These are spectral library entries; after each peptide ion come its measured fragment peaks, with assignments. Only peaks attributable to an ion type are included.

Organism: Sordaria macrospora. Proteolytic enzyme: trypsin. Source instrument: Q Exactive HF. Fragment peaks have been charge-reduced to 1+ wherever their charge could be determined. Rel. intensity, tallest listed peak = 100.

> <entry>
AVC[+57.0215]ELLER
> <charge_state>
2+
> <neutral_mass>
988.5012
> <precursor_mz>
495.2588
peak_mz,RelativeIntensity,label
72.082,44,imm(V)
84.045,7,imm(E-H2O)
86.097,100,imm(L/I)
102.055,6,imm(E)
133.043,17,imm(C(cam))
143.118,52,a2
158.093,5,y1-NH3
171.113,17,b2
175.119,29,y1
199.181,9,internal LL-CO
227.176,7,internal LL
262.085,4,internal C[+57.0215]E-CO
290.081,9,internal C[+57.0215]E
304.161,6,y2
403.164,6,internal C[+57.0215]EL
417.247,12,y3
530.331,20,y4
659.372,16,y5
801.390,7,y6-H2O
819.404,46,y6
ID confidence: very strong, 99%

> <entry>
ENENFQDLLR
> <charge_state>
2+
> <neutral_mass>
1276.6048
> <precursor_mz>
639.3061
peak_mz,RelativeIntensity,label
102.056,48,a1
120.081,29,imm(F)
158.093,8,y1-NH3
175.119,73,y1
201.124,14,internal DL-CO
216.098,11,a2
226.083,65,b2-H2O
227.065,14,b2-NH3
229.118,13,internal DL
244.093,34,b2
288.204,38,y2
355.124,16,b3-H2O
373.140,11,b3
391.163,7,internal ENF
401.288,44,y3
469.169,8,b4-H2O
516.315,69,y4
616.235,22,b5-H2O
627.347,27,y5-NH3
644.374,100,y5
791.443,68,y6
888.455,13,y7-NH3
905.487,62,y7
1034.528,40,y8
ID confidence: very strong, 99%

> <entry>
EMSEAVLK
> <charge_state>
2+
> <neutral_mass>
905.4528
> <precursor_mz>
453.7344
peak_mz,RelativeIntensity,label
72.082,38,imm(V)
84.045,20,imm(E-H2O)
84.081,38,imm(K-NH3)
86.097,100,imm(L/I)
102.056,31,a1
104.054,23,imm(M)
129.103,84,y1-H2O
130.087,41,y1-NH3
147.113,85,y1
233.096,40,a2
242.186,12,y2-H2O
243.080,17,b2-H2O
260.197,93,y2
288.119,61,internal SEA
314.687,10,y6-H2O++
330.112,13,b3-H2O
359.264,23,y3
387.189,29,internal SEAV
430.303,76,y4
530.191,11,b5-H2O
541.335,10,y5-H2O
559.347,27,y5
646.378,100,y6
ID confidence: very strong, 99%

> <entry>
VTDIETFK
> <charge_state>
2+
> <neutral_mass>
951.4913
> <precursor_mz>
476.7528
peak_mz,RelativeIntensity,label
72.082,100,imm(V)
74.061,9,imm(T)
84.045,7,imm(E-H2O)
84.082,17,imm(K-NH3)
86.097,56,imm(L/I)
88.040,3,imm(D)
102.055,5,imm(E)
120.081,27,imm(F)
129.103,22,y1-H2O
130.087,9,y1-NH3
147.113,18,y1
173.129,39,a2
183.113,7,b2-H2O
201.124,25,b2
229.119,7,internal DI
294.182,14,y2
298.140,3,b3-H2O
358.159,4,internal DIE
395.230,18,y3
459.208,6,internal TDIE
506.262,4,y4-H2O
524.273,10,y4
637.356,14,y5
752.385,28,y6
853.432,25,y7
ID confidence: very strong, 99%